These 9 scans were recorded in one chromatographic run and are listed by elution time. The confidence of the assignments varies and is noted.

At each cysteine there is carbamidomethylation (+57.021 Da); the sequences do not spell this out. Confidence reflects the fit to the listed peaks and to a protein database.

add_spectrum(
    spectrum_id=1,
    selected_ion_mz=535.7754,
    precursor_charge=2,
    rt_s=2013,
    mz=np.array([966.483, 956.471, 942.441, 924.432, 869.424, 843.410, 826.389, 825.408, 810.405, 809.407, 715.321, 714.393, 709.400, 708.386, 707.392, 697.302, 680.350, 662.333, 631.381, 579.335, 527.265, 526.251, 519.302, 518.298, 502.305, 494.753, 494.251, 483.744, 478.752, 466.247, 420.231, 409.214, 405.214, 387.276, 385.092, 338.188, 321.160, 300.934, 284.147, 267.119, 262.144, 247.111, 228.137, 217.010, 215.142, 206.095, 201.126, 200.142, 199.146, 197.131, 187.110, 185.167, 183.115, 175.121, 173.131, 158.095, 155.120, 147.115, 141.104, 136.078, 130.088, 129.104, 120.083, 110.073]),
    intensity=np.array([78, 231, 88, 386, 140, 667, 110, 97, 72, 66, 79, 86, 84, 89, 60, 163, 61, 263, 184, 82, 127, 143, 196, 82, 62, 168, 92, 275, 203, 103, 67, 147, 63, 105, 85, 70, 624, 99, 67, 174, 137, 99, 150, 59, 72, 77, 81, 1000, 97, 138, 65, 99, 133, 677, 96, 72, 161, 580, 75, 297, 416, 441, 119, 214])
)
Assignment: NIYRDFDK
Probability: 99%
Error: +15.9 ppm | Explained intensity: 46% | Bond coverage: 6 of 7 | Protein: Histidine--tRNA ligase (hisS, A0AAW8RCM8)
Assigned peaks:
ion	m/z
y1	147.12
y2	262.14
y3	409.21
y5	680.35
y6	843.41
y7(2+)	478.75
b2	228.14
b5	662.33
b6	809.41
b7	924.43
y1-18	129.10
y1-17	130.09
y6-18	825.41
y6-17	826.39
a2	200.14
p-17(2+)	527.27
imm F	120.08
imm Y	136.08

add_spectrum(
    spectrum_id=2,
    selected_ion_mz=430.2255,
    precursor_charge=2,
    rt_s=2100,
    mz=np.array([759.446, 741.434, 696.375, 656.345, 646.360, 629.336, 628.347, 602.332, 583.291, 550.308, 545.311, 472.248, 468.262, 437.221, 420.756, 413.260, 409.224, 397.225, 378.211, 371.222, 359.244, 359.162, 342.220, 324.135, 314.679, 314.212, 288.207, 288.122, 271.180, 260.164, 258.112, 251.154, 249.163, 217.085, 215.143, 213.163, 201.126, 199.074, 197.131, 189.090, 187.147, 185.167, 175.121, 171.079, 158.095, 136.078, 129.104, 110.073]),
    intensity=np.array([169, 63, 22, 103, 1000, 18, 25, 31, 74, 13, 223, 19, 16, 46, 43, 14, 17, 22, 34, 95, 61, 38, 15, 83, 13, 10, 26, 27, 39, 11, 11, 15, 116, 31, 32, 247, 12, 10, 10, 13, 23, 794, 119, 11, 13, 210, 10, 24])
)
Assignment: YIDAHLQ
Probability: 90%
Error: +15.0 ppm | Explained intensity: 12% | Bond coverage: 5 of 6 | Protein: Acyl carrier protein (acpP, A0AAW8RDB5)
Assigned peaks:
ion	m/z
y2	260.16
y3	397.23
y4	468.26
y5	583.29
y6	696.38
a2	249.16
imm H	110.07
imm Y	136.08
Probably mixed in: VLTDAAIR, charge 2, m/z 429.76; its peaks: y1 175.12, b2 213.16, y2 288.21, b3 314.21, y3 359.24, y5 545.31, y6 646.36, y7 759.45

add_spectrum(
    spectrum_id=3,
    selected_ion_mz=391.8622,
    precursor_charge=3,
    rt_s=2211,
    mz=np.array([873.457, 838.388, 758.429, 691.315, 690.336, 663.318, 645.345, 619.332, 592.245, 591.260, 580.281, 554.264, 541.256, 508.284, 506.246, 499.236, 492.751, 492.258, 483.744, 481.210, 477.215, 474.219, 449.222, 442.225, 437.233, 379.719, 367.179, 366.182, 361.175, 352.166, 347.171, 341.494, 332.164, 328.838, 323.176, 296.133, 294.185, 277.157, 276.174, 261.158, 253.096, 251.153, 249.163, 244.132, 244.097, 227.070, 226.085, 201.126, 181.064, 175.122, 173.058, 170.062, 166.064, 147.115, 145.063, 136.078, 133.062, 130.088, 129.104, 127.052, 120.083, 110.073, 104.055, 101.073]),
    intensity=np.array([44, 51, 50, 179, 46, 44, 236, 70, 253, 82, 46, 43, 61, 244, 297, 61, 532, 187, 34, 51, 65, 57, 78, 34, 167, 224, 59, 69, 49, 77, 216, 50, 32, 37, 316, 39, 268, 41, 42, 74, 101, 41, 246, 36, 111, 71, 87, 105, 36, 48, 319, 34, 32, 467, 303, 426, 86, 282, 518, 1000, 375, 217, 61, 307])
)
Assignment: GDQDIHDVFK
Probability: 99%
Error: +15.8 ppm | Explained intensity: 57% | Bond coverage: 7 of 9 | Protein: Adenylate kinase (adk, A0AAW8RAN2)
Assigned peaks:
ion	m/z
y1	147.12
y2	294.19
y4	508.28
y5	645.35
y5(2+)	323.18
y6	758.43
y6(2+)	379.72
y7	873.46
y7(2+)	437.23
b2	173.06
y1-18	129.10
y1-17	130.09
y2-18	276.17
y2-17	277.16
y8-18(2+)	492.26
y8-17(2+)	492.75
a2	145.06
int(DQ)	244.10
int(IH)	251.15
int(HD)	253.10
int(HDV)	352.17
int(DIH)	366.18
int(DIHD)	481.21
int(HDVF)	499.24
imm Q	101.07
imm H	110.07
imm F	120.08

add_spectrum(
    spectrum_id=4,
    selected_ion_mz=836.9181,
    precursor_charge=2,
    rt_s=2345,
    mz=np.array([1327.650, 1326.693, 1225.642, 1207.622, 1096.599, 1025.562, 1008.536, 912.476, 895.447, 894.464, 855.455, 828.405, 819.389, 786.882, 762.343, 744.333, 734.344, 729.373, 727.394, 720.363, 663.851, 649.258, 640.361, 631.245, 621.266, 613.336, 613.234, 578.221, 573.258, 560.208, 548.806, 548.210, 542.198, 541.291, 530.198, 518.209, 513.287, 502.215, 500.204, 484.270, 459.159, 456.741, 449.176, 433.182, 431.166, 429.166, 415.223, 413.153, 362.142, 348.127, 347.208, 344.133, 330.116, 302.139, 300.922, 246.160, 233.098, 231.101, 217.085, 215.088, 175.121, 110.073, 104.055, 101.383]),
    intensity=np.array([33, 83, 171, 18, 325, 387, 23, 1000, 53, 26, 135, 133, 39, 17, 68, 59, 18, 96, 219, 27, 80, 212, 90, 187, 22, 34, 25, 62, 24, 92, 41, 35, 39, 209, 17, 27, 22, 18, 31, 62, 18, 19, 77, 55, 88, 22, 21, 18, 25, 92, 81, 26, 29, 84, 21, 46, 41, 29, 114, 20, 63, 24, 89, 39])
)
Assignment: HGDINQSELNYLNR
Probability: 60%
Assigned peaks:
ion	m/z
y1	175.12
p-17(2+)	828.41
imm H	110.07

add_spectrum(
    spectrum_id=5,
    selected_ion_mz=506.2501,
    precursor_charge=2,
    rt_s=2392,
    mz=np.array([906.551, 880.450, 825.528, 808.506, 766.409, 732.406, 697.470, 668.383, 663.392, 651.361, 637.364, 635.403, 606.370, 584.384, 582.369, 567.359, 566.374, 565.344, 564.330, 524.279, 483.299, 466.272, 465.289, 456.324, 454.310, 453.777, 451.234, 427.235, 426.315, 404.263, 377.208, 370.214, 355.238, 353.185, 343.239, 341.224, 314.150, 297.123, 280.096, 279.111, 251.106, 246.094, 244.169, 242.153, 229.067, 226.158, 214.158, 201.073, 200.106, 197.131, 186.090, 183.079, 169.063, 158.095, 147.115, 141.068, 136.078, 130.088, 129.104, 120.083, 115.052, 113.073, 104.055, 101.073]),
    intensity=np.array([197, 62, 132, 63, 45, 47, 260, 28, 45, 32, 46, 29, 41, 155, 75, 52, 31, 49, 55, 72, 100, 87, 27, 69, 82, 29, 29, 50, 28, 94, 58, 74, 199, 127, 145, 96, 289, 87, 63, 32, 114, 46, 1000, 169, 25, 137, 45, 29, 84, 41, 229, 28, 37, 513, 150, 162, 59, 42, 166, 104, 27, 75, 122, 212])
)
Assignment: MNELFTEK
Probability: 90%
Error: +11.2 ppm | Explained intensity: 14% | Bond coverage: 6 of 7
Assigned peaks:
ion	m/z
y1	147.12
y3	377.21
y4	524.28
y5	637.36
y6	766.41
y7	880.45
b2	246.09
y1-18	129.10
y1-17	130.09
b2-17	229.07
imm M	104.06
imm F	120.08
Probably mixed in: NAQIQLVPK, charge 2, m/z 505.81; its peaks: b2 186.09, y2 244.17, b3 314.15, y3 343.24, b4 427.24, y4 456.32, y5 584.38, b6 668.38, y6 697.47, y7 825.53

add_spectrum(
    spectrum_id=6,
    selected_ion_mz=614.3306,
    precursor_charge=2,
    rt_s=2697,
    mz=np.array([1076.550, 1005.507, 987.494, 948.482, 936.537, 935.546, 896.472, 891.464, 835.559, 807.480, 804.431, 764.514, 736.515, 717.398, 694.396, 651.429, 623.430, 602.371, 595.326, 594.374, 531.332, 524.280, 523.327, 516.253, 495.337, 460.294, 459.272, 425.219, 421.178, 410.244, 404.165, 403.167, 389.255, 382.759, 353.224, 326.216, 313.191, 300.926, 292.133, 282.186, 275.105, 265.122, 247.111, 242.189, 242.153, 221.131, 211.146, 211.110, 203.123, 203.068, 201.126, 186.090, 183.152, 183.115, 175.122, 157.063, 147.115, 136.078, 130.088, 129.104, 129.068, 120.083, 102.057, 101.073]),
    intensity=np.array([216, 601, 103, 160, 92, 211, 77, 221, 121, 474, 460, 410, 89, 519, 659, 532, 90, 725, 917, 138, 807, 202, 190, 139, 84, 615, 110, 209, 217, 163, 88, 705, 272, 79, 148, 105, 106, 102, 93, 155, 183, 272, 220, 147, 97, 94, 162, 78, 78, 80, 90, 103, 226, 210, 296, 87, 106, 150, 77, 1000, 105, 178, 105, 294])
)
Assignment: EYQLVAVYSR
Probability: 99%
Error: +13.9 ppm | Explained intensity: 33% | Bond coverage: 7 of 9
Assigned peaks:
ion	m/z
y1	175.12
y3	425.22
y4	524.28
y5	595.33
y6	694.40
y7	807.48
y8	935.55
b3	421.18
y8-18(2+)	459.27
b2-18	275.11
b3-18	403.17
b4-18	516.25
b8-18	948.48
a1	102.06
a2	265.12
imm Q	101.07
imm Y	136.08

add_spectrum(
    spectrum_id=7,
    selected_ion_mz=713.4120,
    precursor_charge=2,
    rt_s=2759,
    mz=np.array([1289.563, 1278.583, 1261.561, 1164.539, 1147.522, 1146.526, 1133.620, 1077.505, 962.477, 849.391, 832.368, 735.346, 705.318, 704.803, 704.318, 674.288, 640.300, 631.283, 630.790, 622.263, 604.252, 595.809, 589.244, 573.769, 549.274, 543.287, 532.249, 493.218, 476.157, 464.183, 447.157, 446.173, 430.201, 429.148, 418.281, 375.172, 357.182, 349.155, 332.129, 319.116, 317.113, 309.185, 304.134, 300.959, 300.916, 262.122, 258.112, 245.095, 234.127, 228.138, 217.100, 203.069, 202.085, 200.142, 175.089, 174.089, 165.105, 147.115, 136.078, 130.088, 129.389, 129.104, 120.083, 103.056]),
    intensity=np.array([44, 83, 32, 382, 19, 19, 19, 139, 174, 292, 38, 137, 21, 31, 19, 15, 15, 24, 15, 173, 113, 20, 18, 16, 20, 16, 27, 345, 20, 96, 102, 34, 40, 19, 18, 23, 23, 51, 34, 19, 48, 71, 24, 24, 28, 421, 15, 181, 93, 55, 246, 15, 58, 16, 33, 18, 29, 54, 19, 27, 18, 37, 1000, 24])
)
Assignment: QELLVQTPEQLK
Probability: 60%
Assigned peaks:
ion	m/z
y1	147.12
b2	258.11
y1-18	129.10
y1-17	130.09

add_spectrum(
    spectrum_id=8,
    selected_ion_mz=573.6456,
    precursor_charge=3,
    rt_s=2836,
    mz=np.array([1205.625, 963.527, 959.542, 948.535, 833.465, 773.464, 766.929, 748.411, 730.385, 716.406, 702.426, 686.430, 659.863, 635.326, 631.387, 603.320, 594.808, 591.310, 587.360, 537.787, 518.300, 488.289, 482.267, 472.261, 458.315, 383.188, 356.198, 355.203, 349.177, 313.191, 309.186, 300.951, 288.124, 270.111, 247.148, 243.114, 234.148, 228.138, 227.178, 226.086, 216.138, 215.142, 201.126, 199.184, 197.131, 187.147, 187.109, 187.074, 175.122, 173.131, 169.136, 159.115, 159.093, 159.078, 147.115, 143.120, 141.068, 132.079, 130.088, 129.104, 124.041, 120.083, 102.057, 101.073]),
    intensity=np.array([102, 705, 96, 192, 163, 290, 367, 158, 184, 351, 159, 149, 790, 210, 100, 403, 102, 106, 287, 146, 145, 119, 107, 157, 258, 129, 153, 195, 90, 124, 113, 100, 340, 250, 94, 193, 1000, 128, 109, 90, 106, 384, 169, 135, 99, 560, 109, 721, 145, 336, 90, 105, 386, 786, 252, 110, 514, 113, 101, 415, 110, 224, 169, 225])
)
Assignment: GETLINQPFKELDSK
Probability: 99%
Error: +15.3 ppm | Explained intensity: 64% | Bond coverage: 9 of 14 | Protein: Diaminopimelate epimerase (dapF, A0A2R8A198)
Assigned peaks:
ion	m/z
y1	147.12
y2	234.15
y3	349.18
y5	591.31
y8	963.53
y8(2+)	482.27
y10	1205.63
y10(2+)	603.32
y11(2+)	659.86
y12(2+)	716.41
y13(2+)	766.93
b2	187.07
b3	288.12
y1-18	129.10
y1-17	130.09
y2-18	216.14
y9-17(2+)	537.79
y10-17(2+)	594.81
b3-18	270.11
a2	159.08
int(TL-28)	187.15
int(TL-18)	197.13
int(LI-28)	199.18
int(TL)	215.14
int(LI)	227.18
int(IN)	228.14
int(NQ)	243.11
int(INQ)	356.20
int(PFKELD)	730.39
imm Q	101.07
imm E	102.06
imm F	120.08
Probably mixed in: VSWSVVAAAGAK, charge 2, m/z 573.33; its peaks: b2 187.11, y6 488.29, y7 587.36, y8 686.43, y9 773.46, y10 959.54

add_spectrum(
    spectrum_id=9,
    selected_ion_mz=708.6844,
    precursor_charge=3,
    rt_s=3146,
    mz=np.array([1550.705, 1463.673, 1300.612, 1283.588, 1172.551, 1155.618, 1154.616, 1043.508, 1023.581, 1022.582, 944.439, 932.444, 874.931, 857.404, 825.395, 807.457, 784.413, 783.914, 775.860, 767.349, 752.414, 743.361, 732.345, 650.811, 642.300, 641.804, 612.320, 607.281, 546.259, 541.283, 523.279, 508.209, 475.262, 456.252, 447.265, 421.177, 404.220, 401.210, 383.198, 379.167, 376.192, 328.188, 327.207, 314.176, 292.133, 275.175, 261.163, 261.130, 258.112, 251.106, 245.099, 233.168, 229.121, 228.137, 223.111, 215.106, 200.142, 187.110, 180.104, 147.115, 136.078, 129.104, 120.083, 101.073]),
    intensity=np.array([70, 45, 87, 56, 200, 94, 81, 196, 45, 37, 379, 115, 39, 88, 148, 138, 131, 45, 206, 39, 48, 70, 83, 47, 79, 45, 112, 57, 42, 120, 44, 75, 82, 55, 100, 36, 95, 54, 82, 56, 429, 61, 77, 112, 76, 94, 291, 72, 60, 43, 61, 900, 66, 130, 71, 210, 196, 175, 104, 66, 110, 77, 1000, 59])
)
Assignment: FLDVVSYQEVSNMAHEGAK
Probability: 99%
Error: +15.1 ppm | Explained intensity: 83% | Bond coverage: 16 of 18
Assigned peaks:
ion	m/z
y1	147.12
y3	275.18
y4	404.22
y5	541.28
y6	612.32
y7	743.36
y8	857.40
y9	944.44
y10	1043.51
y11	1172.55
y12	1300.61
y12(2+)	650.81
y13	1463.67
y13(2+)	732.35
y14	1550.71
y14(2+)	775.86
y15(2+)	825.40
y16(2+)	874.93
y17(2+)	932.44
b2	261.16
b3	376.19
b4	475.26
y1-18	129.10
y2-18	200.14
y12-17	1283.59
y12-18(2+)	641.80
y12-17(2+)	642.30
y14-17(2+)	767.35
a2	233.17
a4	447.27
int(VS)	187.11
int(DV)	215.11
int(SY-28)	223.11
int(LD)	229.12
int(SY)	251.11
int(QE)	258.11
int(YQ)	292.13
int(DVV)	314.18
int(SYQ)	379.17
int(DVVS)	401.21
int(YQE)	421.18
int(SYQE)	508.21
imm Q	101.07
imm F	120.08
imm Y	136.08

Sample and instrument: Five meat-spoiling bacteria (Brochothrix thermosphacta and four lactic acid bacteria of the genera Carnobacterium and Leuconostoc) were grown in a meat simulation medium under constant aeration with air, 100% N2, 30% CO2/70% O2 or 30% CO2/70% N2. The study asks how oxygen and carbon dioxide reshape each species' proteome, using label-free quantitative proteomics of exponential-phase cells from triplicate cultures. Sample conditions: material: bacterial cells; medium: meat simulation medium; time: exponential growth phase. Digestion protease: trypsin. Data were collected with HCD fragmentation on Q Exactive HF-X.